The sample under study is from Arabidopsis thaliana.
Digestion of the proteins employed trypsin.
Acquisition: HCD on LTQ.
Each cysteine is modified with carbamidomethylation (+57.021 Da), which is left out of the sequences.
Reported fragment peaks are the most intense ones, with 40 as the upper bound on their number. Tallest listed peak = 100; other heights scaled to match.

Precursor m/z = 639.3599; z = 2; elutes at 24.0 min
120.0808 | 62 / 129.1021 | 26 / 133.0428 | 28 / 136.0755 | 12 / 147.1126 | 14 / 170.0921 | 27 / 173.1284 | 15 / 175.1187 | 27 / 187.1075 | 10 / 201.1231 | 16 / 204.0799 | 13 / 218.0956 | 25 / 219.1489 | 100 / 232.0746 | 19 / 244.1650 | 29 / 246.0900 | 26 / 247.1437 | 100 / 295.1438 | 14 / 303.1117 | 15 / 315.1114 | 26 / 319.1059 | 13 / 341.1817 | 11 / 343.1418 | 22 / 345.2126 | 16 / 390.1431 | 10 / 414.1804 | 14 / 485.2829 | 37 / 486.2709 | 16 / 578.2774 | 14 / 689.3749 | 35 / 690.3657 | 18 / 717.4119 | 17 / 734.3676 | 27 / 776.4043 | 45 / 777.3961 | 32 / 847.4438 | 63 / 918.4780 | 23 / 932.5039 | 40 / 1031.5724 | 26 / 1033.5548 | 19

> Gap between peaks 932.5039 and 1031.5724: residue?
They sit 99.0685 apart, and that matches valine (V) (residue mass 99.0684).

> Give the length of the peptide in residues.
It has 12 residues.

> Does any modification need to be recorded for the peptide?
No modifications to list.

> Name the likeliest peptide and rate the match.
VFVSQTGTLTPK (confidence 99%)

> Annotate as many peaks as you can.
219.1489 [a2], 247.1437 [b2], 120.0808 [imm F], 932.5039 [y9], 244.1650 [y2], 129.1021 [y1-H2O], 1031.5724 [y10], 717.4119 [y7], 345.2126 [y3], 147.1126 [y1]

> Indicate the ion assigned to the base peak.
The ion observed at m/z 219.1489 is a2. It represents the first 2 residues (VF), charge 1+, minus CO.

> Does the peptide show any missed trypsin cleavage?
Zero missed sites.

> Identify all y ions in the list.
y1, y2, y3, y7, y9 and y10.